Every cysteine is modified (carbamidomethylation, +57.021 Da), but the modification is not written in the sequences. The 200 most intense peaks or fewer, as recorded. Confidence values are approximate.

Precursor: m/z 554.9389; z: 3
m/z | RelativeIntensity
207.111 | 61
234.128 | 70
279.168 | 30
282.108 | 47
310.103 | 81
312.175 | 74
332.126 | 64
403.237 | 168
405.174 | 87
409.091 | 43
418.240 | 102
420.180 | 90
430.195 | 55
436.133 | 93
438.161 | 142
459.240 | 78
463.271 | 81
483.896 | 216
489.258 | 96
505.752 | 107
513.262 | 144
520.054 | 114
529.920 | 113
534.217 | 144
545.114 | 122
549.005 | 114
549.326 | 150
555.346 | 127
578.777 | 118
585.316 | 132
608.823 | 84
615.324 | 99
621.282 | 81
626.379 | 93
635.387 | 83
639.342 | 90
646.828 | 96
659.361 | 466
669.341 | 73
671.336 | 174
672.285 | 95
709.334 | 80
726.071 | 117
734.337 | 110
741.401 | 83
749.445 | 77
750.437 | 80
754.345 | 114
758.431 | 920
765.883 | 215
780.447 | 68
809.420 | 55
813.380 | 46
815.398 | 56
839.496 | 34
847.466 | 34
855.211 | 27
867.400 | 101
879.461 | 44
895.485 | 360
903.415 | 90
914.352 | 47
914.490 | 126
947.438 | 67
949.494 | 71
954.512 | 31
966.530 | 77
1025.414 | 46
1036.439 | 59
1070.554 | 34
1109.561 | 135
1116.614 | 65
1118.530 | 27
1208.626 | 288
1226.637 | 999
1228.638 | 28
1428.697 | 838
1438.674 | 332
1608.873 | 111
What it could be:
1) SFSDPYAHVSFLHR (confidence 99%)
Modifications: none
Elemental formula: C77H107N21O21
Theoretical neutral mass: 1661.7950 Da
Explained intensity: 43%
Bond coverage: 9 of 13
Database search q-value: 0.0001
Organism: Mus musculus
Peptide ends: one end was not made by the enzyme
Fragment assignments: 207.11 a2 | 312.18 y2 | 534.22 b5 | 659.36 y5 | 671.34 y11^2+ | 741.40 y6-NH3 | 758.43 y6 | 895.49 y7 | 949.49 y8-NH3 | 966.53 y8 | 1208.63 y10-H2O | 1226.64 y10 | 1428.70 y12

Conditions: Organism: Mus musculus. Sample details: treatment: proximity-dependent biotinylation of Lima1 interactors; extract: anti-biotin antibody enrichment of biotinylated peptides. Proteolysis was carried out with trypsin. What were the spectra measured on? timsTOF Pro. Charge deconvolution was applied to those fragments whose charge was readable.